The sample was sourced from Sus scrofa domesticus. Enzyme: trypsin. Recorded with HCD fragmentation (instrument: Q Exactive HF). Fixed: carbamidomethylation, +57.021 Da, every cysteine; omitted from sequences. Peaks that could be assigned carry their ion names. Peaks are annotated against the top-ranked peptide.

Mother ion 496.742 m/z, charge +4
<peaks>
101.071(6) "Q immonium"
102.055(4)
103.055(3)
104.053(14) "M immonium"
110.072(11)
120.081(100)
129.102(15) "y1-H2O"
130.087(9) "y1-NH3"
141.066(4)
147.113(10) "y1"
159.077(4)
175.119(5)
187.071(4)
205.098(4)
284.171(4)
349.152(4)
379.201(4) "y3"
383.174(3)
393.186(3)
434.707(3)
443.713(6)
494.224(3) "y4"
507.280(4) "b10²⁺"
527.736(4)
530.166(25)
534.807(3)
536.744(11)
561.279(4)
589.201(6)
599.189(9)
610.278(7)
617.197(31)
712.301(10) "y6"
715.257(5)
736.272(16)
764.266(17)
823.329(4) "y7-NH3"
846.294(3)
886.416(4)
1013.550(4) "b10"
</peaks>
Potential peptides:
- KGRPMVISSGMQSMDTMK	probable, 90%
Formula: C80H142N24O26S4
Matched intensity: 21%
Cleavages seen: 5 of 17
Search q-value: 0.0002
Precursor neutral mass: 1982.939 Da
Stretches of unproven order: K1-G10, M11-Q12, S13-M14, T16-M17